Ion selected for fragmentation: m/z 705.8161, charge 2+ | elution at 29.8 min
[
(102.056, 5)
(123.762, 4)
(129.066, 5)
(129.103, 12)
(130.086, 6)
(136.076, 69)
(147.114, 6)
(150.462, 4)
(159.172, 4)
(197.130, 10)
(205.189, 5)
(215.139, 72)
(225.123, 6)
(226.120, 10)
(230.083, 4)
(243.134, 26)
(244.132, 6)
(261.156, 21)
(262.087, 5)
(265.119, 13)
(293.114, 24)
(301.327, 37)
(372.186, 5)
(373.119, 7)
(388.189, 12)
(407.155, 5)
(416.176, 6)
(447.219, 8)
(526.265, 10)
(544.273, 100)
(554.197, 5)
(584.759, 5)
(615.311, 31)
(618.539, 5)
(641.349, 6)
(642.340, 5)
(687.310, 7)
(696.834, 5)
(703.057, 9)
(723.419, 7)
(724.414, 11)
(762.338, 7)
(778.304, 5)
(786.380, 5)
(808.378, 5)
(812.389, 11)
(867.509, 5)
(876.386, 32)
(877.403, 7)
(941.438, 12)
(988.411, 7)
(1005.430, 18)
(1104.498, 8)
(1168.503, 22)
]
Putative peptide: EIYENM[Oxidation]APGENK
Match probability: 90%
Other candidates: EIYENMSPGENK (confidence 5%)
The fragments do not clearly separate these candidates.
PTMs: oxidation on M6; Formula: C59H91N15O23S; Explained intensity: 77%; Backbone bonds with an ion: 9 of 11; Observed mass: 1409.618 Da
Fragment matches (top candidate): 102.056 [a1], 129.103 [y1-18], 130.086 [y1-17], 136.076 [Imm-Y], 147.114 [y1], 215.139 [a2], 225.123 [b2-18], 226.120 [int(APG)], 243.134 [b2], 244.132 [y2-17], 261.156 [y2], 262.087 [int(NM[Oxidation])], 265.119 [int(YE-28)], 293.114 [int(YE)], 372.186 [y3-18], 388.189 [b3-18], 407.155 [int(YEN)], 447.219 [y4], 526.265 [y5-18], 544.273 [y5], 615.311 [y6], 762.338 [y7], 778.304 [b6-18], 812.389 [y8-64], 876.386 [y8], 941.438 [y9-64], 988.411 [y9-17], 1005.430 [y9], 1104.498 [y10-64], 1168.503 [y10]

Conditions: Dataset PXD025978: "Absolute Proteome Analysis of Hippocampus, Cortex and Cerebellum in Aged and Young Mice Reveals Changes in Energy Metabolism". Sample species: Mus musculus. Recorded for this sample: strain: C57BL/10J; extract: SDS lysate, MED FASP LysC and trypsin digest. The proteins had been digested by trypsin. Data were collected with HCD fragmentation on Q Exactive HF.